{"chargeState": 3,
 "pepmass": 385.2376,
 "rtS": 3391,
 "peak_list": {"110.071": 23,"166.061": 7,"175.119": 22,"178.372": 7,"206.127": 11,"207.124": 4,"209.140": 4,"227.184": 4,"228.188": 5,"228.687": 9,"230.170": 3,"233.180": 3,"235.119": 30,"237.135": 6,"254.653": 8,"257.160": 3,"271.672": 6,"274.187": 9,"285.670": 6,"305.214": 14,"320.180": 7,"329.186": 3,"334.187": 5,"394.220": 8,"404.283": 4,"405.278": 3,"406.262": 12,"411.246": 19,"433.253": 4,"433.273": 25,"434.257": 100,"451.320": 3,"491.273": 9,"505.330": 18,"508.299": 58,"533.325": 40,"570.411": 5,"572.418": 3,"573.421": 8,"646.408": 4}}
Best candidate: [+304.2071]-EVIPHVR
Estimated probability: 99%
Elemental formula: C46[13C]7H89N13[15N]2O13
Matched intensity: 78%
Cleavages seen: 6 of 6
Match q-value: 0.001
Organism: Mus musculus
Assignments: 110.071 -> imm(H), 175.119 -> y1, 206.127 -> y3++, 207.124 -> int PH-CO, 209.140 -> int HV-CO, 235.119 -> int PH, 237.135 -> int HV, 254.653 -> y4++, 257.160 -> y2-NH3, 274.187 -> y2, 305.214 -> cleaved tag, 334.187 -> int PHV, 394.220 -> y3-NH3, 406.262 -> a1, 411.246 -> y3, 434.257 -> b1, 491.273 -> y4-NH3, 505.330 -> a2, 508.299 -> y4, 533.325 -> b2, 646.408 -> b3

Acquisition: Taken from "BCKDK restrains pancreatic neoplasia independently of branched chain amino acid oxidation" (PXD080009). Species: Mus musculus. Sample conditions: material: pancreas tissue; extract: phosphopeptide enrichment (Fe-NTA). Protease used: trypsin. Instrument used: Orbitrap Fusion Lumos. Fragmentation used: HCD.